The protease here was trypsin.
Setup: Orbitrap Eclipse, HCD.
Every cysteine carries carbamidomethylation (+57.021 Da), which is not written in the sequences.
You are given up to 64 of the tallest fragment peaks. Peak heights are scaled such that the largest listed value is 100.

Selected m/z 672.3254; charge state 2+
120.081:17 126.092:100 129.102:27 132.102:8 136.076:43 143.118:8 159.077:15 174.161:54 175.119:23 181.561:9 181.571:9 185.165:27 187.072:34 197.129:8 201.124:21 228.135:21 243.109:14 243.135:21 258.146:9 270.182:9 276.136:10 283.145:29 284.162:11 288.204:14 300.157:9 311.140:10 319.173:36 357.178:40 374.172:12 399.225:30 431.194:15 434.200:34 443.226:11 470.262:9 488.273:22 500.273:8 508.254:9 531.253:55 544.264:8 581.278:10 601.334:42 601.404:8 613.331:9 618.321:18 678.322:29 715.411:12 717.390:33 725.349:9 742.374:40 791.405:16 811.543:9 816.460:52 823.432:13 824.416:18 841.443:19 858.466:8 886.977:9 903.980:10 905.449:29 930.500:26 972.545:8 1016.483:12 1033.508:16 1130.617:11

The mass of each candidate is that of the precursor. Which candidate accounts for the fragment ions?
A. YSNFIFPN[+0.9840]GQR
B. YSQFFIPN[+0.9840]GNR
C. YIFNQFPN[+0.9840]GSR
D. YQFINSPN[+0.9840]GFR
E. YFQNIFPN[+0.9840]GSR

The answer is YFQNIFPN[+0.9840]GSR, option E. Tally of matched b and y ions: 1 for A, 1 for B, 5 for C, 3 for D and 9 for E.

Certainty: firm
Annotation:
175.119 → y1
319.173 → y3
434.200 → y4
531.253 → y5
678.322 → y6
791.405 → y7
905.449 → y8
1033.508 → y9
311.140 → b2
1016.483 → y9-17
508.254 → y9-18^2+
283.145 → a2
120.081 → imm(F)
136.076 → imm(Y)